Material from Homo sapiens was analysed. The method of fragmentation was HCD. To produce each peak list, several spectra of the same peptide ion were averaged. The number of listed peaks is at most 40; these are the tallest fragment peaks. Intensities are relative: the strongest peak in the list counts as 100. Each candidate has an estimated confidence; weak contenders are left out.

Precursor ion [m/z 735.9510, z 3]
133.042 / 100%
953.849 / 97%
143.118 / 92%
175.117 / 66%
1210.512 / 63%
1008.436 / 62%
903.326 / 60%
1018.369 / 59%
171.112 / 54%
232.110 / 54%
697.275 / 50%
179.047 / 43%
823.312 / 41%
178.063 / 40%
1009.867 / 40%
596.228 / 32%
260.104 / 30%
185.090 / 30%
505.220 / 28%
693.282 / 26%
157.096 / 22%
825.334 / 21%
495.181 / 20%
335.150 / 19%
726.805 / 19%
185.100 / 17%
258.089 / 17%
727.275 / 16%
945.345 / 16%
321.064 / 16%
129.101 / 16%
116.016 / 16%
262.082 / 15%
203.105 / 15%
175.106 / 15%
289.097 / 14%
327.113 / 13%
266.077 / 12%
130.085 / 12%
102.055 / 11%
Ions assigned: 102.06 = immonium E | 133.04 = immonium C(cam) | 143.12 = a2 | 157.10 = internal PS-CO | 171.11 = b2 | 175.11 = internal TT-CO | 175.12 = y1 | 185.09 = internal PS | 203.11 = internal TT | 262.08 = internal TC[Carbamidomethyl] | 289.10 = internal C[Carbamidomethyl]Q | 321.06 = internal C[Carbamidomethyl]C[Carbamidomethyl] | 335.15 = y2 | 495.18 = y3 | 596.23 = y4 | 697.28 = y5 | 823.31 = y12^2 | 825.33 = y6 | 903.33 = y13^2 | 953.85 = y14^2 | 1018.37 = y15^2
Call: GLETC[Carbamidomethyl]C[Carbamidomethyl]RPSC[Carbamidomethyl]C[Carbamidomethyl]QTTC[Carbamidomethyl]C[Carbamidomethyl]R
Certainty: very high
Theoretical neutral mass: 2204.8312 Da
Backbone bonds with an ion: 10 of 16
Protein match: Keratin-associated protein 4-6 (KRTAP4-6, Q9BYQ5)
Residues: 16-32